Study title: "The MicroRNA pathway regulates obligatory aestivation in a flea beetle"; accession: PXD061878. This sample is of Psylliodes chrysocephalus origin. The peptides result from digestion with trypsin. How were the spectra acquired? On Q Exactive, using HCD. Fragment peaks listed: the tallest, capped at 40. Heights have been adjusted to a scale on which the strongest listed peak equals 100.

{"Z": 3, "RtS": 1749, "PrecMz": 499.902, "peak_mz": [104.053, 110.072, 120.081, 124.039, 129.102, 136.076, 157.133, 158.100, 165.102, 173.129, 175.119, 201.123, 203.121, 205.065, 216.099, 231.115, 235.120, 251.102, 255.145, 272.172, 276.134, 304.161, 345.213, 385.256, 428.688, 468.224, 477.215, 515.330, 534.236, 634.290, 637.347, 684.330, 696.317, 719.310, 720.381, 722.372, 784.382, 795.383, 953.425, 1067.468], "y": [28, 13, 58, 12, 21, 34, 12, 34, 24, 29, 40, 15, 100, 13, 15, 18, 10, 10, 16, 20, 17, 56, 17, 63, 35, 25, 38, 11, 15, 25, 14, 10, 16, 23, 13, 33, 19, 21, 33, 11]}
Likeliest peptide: MVSINPHWNDER 99%
Modifications: none | Calculated monoisotopic mass: 1496.6830 Da | Bond coverage: 7 of 11 | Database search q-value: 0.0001 | Source protein: Peroxidase (PSYICH_LOCUS11006, A0A9P0GCZ4) | Position in protein: 281-292 | Measured neutral mass: 1496.684 Da
Peak labels:
104.05  immonium M
110.07  immonium H
173.13  int SI-CO
175.12  y1+
201.12  int SI
203.12  a2+
231.12  b2+
235.12  int PH
304.16  y2+
428.69  y6++
477.22  y7++
534.24  y8++
634.29  y10++
719.31  y5+
953.43  y7+
1067.47  y8+